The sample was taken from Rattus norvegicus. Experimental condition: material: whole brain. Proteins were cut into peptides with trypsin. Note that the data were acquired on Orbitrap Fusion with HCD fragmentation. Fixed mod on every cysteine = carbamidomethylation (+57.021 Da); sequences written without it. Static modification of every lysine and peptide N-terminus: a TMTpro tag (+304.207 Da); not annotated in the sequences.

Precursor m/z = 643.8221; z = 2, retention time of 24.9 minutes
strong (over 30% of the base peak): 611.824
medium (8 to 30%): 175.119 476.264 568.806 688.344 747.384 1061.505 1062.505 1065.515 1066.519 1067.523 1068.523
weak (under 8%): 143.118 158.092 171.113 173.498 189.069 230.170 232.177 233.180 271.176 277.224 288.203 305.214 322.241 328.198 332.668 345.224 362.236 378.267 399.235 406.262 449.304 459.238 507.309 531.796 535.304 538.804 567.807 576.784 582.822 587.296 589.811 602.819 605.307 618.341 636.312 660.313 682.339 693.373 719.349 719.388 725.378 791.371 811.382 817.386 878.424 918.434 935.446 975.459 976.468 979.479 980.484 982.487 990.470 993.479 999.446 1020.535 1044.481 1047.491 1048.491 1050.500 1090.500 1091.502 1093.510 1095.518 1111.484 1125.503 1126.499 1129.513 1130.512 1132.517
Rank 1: TEM[Oxidation]EMGLR
Assignment confidence: confident, 99%
Modified residues: oxidation on M3 | Molecular formula: C46[13C]7H92N12[15N]2O18S2 | Explained intensity: 46% | Backbone bonds with an ion: 7 of 7 | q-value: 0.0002 | From protein: Hexokinase-1 (Hk1, P05708) | Residues the ladder does not order: none
Fragment ions: y1 (175.119); y2 (288.203); y3 (345.224); y4 (476.264); y5 (605.307); b1 (406.262); b2 (535.304); b3 (682.339); b4 (811.382); b6 (999.446); y1-NH3 (158.092); y2-NH3 (271.176); y3-NH3 (328.198); y4-NH3 (459.238); y5-H2O (587.296); y6-CH4SO (688.344); y7-CH4SO (817.386); b3-CH4SO (618.341); b4-CH4SO (747.384); b5-CH4SO (878.424); b6-CH4SO (935.446); a1 (378.267); a2 (507.309); parent-CH4SO++ (611.824); intact tag (305.214)